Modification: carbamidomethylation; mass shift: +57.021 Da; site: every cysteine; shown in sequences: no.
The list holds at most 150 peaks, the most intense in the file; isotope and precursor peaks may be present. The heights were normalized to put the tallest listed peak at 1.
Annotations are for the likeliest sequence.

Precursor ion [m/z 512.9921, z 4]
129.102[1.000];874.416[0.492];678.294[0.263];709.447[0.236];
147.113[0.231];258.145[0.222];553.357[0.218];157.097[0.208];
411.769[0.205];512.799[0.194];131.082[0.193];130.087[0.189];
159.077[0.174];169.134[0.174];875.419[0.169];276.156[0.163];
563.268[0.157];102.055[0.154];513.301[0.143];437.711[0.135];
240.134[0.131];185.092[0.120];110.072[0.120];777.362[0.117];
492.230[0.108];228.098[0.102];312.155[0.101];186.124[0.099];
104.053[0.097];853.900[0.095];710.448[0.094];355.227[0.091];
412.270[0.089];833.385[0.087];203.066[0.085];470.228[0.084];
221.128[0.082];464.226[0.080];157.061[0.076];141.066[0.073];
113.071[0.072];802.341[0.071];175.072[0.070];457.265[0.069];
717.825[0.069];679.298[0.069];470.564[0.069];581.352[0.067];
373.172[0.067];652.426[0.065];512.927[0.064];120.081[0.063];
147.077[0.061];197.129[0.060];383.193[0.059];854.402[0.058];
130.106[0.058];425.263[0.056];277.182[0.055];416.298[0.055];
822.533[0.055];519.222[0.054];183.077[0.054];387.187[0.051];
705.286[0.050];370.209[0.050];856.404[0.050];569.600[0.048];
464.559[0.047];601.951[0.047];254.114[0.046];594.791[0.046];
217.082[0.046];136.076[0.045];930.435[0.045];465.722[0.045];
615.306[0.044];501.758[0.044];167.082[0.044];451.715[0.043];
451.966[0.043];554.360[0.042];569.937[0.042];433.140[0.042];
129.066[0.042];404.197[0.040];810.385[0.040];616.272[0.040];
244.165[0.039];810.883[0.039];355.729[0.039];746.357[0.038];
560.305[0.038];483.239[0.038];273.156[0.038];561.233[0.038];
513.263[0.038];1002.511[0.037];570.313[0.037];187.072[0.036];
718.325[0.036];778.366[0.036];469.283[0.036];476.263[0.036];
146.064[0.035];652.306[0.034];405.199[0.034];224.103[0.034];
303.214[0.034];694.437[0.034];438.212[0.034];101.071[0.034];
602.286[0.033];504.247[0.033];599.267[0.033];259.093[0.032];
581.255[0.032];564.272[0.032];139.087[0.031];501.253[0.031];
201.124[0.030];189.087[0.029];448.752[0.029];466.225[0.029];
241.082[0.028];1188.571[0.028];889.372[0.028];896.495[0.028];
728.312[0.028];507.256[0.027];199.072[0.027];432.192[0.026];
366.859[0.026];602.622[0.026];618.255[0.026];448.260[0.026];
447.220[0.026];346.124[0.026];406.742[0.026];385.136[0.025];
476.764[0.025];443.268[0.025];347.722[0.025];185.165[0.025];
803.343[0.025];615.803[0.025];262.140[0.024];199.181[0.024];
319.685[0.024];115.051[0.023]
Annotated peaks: 147.113 is y1 +K, 276.156 is y2 +E, 492.230 is y4 +SE, 563.268 is y5 +A, 678.294 is y6 +D, 777.362 is y7 +V, 874.416 is y8 +P, 437.711 is y8++, 1002.511 is y9 +K, 501.758 is y9++, 1188.571 is y11 +GE, 594.791 is y11++, 652.306 is y12++ +D, 717.825 is y13++ +M, 810.385 is y15++ +GK, 853.900 is y16++ +S, 569.600 is y16+++, 601.951 is y17+++ +P, 451.715 is y17++++, 159.077 is b2 +AS, 615.306 is b7, 746.357 is b8 +M, 129.102 is y1-H2O, 130.087 is y1-NH3, 258.145 is y2-H2O, 387.187 is y3-H2O, 856.404 is y8-H2O, 141.066 is b2-H2O, 228.098 is b3-H2O, 131.082 is a2, 273.156 is internal SGK, 312.155 is internal PVD, 346.124 is internal SEE, 370.209 is internal PSGK, 373.172 is internal VDAS, 383.193 is internal PVDA, 404.197 is internal SGKM, 432.192 is internal GKMD, 433.140 is internal MDGE, 470.228 is internal PVDAS, 501.253 is internal PSGKM, 599.267 is internal PVDASE, 616.272 is internal PSGKMD, 102.055 is E immonium, 104.053 is M immonium, 130.106 is y1-H2O isotope, 438.212 is y8++ isotope, 451.966 is y17++++ isotope, 564.272 is y5 isotope, 569.937 is y16+++ isotope, 602.286 is y17+++ isotope, 602.622 is y17+++ 2nd isotope, 679.298 is y6 isotope, 718.325 is y13++ isotope, 778.366 is y7 isotope, 810.883 is y15++ isotope, 854.402 is y16++ isotope, 875.419 is y8 isotope
Likeliest peptide: ASSPSGKMDGEKPVDASEEK
Chance of being right: 0.99
Lower-ranked matches: nothing close
Molecular formula: C83H137N23O35S | Calculated mass: 2047.9368 Da | Backbone bonds with an ion: 15 of 19 | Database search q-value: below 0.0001 | Protein match: Threonine--tRNA ligase 1, cytoplasmic (Tars1, Q9D0R2) | Protein's organism: Mus musculus | Neutral mass: 2047.939 Da | Order not shown by the fragments: A1-S2, G6-K7, G10-E11, S17-E18

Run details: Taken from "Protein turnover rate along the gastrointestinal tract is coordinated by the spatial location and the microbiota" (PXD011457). The sample derives from Mus musculus. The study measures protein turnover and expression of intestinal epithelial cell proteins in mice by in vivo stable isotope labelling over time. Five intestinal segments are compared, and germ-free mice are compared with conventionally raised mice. The sample: fraction: SAX fraction pH 11. Proteins were cut into peptides with trypsin. Fragmentation was carried out by HCD.